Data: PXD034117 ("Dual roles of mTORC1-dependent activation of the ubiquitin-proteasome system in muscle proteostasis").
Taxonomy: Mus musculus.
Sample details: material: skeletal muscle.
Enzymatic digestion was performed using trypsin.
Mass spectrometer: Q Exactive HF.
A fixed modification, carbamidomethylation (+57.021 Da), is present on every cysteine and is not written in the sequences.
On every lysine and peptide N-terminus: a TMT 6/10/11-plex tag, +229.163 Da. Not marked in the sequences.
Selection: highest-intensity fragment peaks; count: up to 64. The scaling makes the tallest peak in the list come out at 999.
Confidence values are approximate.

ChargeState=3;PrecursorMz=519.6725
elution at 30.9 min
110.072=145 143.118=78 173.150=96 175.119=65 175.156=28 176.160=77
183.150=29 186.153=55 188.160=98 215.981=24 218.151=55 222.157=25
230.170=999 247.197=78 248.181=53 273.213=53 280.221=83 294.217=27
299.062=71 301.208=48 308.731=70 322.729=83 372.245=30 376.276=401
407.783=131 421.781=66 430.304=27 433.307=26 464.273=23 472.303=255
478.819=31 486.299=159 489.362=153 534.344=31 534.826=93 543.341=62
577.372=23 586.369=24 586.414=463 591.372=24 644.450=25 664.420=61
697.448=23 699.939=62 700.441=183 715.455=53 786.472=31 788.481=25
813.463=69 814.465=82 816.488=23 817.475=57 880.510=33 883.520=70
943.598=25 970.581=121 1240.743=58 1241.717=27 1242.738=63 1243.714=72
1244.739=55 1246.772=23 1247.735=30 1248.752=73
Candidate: KGPTEPLK
Reliability: 0.99
PTMs: only the fixed ones
Calculated monoisotopic mass: 1555.9906 Da
Precursor error: +3.2 ppm
Intensity explained: 48%
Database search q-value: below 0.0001
Protein: Pyridoxal phosphate homeostasis protein (Plpbp, Q9Z2Y8)
Species: Mus musculus
Measured neutral mass: 1555.996 Da
Interpreted peaks:
y1 +K 376.276
y2 +L 489.362
y3 +P 586.414
y4 +E 715.455
y5 +T 816.488
y7 +GP 970.581
b1++ +K 294.217
b2 +G 644.450
b2++ 322.729
b4++ +PT 421.781
b5++ +E 486.299
b6++ +P 534.826
b7++ +L 591.372
y4-H2O 697.448
cleaved tag 230.170